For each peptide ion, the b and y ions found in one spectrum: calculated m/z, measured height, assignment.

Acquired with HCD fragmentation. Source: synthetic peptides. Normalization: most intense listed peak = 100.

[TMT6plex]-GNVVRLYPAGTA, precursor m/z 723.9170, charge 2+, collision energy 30
191.103 16 y2
248.124 6 y3
287.192 10 b1
401.235 14 b2
416.214 81 y5
434.782 11 b6^2+
500.303 24 b3
516.314 40 b7^2+
564.840 21 b8^2+
579.277 19 y6
599.371 14 b4
600.359 50 b9^2+
628.869 56 b10^2+
679.393 100 b11^2+
755.473 7 b5
848.462 7 y8
868.557 8 b6
947.531 18 y9
1031.620 31 b7
1046.599 15 y10
1160.642 12 y11
1199.710 9 b9
1256.731 8 b10

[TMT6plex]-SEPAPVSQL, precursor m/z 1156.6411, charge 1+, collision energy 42
260.160 3 y2
317.202 69 b1
347.193 5 y3
446.245 100 b2
543.298 54 b3
614.335 32 b4
711.387 4 b5
810.456 3 b6

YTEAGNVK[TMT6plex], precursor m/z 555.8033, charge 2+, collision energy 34
265.118 16 b2
376.276 100 y1
394.161 5 b3
465.198 3 b4
475.344 43 y2
589.387 25 y3
646.409 81 y4
717.446 58 y5
846.488 33 y6
947.536 5 y7

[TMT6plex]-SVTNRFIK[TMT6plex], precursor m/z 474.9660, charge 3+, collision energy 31
245.184 5 y2^2+
317.202 8 b1
318.718 3 y3^2+
376.276 100 y1
394.235 61 b5^2+
396.768 5 y4^2+
416.271 23 b2
467.769 11 b6^2+
489.360 51 y2
504.314 7 y6^2+
517.318 19 b3
524.311 13 b7^2+
553.848 9 y7^2+
631.361 8 b4
636.428 41 y3